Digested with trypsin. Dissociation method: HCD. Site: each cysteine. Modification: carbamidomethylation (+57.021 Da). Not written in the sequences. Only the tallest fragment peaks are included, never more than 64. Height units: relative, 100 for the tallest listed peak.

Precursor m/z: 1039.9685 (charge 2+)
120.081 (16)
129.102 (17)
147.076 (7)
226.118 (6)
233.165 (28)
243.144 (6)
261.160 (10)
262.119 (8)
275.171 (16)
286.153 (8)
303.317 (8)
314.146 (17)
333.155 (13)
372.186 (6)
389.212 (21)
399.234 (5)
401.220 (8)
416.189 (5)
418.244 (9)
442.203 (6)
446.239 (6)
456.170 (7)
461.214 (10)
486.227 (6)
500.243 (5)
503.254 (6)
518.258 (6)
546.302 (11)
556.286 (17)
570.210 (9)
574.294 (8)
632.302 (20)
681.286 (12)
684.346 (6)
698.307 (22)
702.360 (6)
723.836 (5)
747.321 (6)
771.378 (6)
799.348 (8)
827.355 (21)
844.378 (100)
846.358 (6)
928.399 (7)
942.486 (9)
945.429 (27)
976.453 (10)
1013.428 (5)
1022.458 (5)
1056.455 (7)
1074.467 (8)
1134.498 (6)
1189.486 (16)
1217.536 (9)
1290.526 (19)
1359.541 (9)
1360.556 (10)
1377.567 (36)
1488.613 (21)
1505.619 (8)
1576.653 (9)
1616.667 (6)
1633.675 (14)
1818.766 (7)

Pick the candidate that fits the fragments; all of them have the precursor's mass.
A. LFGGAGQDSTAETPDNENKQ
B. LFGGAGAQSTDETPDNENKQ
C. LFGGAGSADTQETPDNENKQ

B fits best.

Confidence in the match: 99%
Identified fragments: 120.081 (imm. F) | 147.076 (y1) | 233.165 (a2) | 243.144 (b2-H2O) | 261.160 (b2) | 262.119 (FGG internal) | 275.171 (y2) | 333.155 (FGGA internal) | 372.186 (y3-NH3) | 389.212 (y3) | 418.244 (a5) | 446.239 (b5) | 456.170 (PDNE internal) | 486.227 (NENK internal) | 500.243 (y4-H2O) | 503.254 (b6) | 518.258 (y4) | 546.302 (a7) | 556.286 (b7-H2O) | 570.210 (PDNEN internal) | 574.294 (b7) | 632.302 (y5) | 684.346 (b8-H2O) | 698.307 (PDNENK internal) | 702.360 (b8) | 747.321 (y6) | 771.378 (b9-H2O) | 827.355 (y7-NH3) | 844.378 (y7) | 928.399 (y8-NH3) | 945.429 (y8) | 1056.455 (y9-H2O) | 1074.467 (y9) | 1134.498 (b12) | 1189.486 (y10) | 1217.536 (b13-H2O) | 1290.526 (y11) | 1359.541 (y12-H2O) | 1360.556 (y12-NH3) | 1377.567 (y12) | 1488.613 (y13-NH3) | 1505.619 (y13) | 1576.653 (y14) | 1616.667 (y15-NH3) | 1633.675 (y15) | 1818.766 (y18)